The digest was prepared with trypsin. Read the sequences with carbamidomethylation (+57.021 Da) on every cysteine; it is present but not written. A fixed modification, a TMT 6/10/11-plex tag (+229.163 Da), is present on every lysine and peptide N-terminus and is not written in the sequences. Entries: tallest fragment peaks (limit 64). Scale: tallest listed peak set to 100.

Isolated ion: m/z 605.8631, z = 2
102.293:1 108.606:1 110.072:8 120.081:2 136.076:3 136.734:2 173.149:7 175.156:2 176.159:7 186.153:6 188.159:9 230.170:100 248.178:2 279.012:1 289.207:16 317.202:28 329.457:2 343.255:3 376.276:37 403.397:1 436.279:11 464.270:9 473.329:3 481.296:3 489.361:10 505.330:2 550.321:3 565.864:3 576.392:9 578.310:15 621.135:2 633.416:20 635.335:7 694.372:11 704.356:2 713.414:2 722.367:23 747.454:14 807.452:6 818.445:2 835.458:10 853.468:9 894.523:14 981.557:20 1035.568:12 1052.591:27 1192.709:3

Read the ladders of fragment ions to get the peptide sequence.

Neutral mass 1209.712 Da (precursor m/z 605.8631, 2+).

From a start of water plus a proton (19.018), the y ions read from the C-terminal end:
y1 376.276: +357.258 = K(+229.16)
y2 489.361: +113.085 = L/I
y3 576.392: +87.031 = S
y4 633.416: +57.024 = G
y5 747.454: +114.038 = N
y6 894.523: +147.069 = F
From the last y ion up to MH+: 316.20 = S with the terminal +229.16

Reading the b ions from the N-terminus, with a proton (1.007) as the start:
b1 317.202: +316.195 = S with the terminal +229.16
b2 464.270: +147.068 = F
b3 578.310: +114.040 = N
b4 635.335: +57.025 = G
b5 722.367: +87.032 = S
b6 835.458: +113.091 = L/I
Last b -> MH+ - H2O (whole peptide): 357.25 = K(+229.16)

The spectrum matches SFNGSLK, whose calculated mass is 1209.712 Da. The steps do not tell L from I, so the letters chosen there are not shown by the ladders.

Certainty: secure
Fragment ions:
120.081  imm. F
230.170  tag ion
289.207  a1+
317.202  b1+
376.276  y1+
436.279  a2+
464.270  b2+
489.361  y2+
550.321  a3+
576.392  y3+
578.310  b3+
633.416  y4+
635.335  b4+
694.372  a5+
704.356  b5-H2O+
722.367  b5+
747.454  y5+
807.452  a6+
835.458  b6+
894.523  y6+